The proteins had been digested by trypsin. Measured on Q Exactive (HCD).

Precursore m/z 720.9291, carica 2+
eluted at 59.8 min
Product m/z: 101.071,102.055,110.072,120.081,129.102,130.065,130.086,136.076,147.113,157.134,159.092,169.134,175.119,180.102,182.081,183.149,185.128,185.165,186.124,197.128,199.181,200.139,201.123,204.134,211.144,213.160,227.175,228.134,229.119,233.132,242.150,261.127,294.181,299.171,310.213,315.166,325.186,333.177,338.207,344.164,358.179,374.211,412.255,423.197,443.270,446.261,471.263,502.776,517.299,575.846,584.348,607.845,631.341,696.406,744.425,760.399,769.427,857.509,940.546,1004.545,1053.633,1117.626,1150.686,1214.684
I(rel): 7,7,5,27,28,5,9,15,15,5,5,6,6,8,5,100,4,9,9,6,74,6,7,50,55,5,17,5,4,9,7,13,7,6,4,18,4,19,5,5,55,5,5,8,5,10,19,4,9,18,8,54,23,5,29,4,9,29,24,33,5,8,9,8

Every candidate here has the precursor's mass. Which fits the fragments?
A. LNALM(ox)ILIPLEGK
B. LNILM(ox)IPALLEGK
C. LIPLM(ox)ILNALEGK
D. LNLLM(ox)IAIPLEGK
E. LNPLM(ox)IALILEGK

Answer: C
Matched b and y ions by option: 7 for A, 5 for B, 15 for C, 5 for D and 7 for E.

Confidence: confident, 99%
Assignments:
mz,ion
147.11,y1
204.13,y2
333.18,y3
446.26,y4
517.30,y5
631.34,y6
744.43,y7
857.51,y8
1004.55,y9
502.78,y9^2
1117.63,y10
1214.68,y11
607.85,y11^2
227.18,b2
584.35,b5
129.10,y1-H2O
130.09,y1-NH3
186.12,y2-H2O
315.17,y3-H2O
940.55,y9-CH4SO
1053.63,y10-CH4SO
1150.69,y11-CH4SO
575.85,y11-CH4SO^2
199.18,a2
157.13,int. AL-CO
183.15,int. IP-CO
185.13,int. AL
200.14,int. LN-CO
211.14,int. IP
228.13,int. LN
233.13,int. LM(ox)-CO
261.13,int. LM(ox)
299.17,int. LNA
358.18,int. PLM(ox)
374.21,int. LM(ox)I
412.26,int. ILNA
471.26,int. IPLM(ox)
102.06,immonium E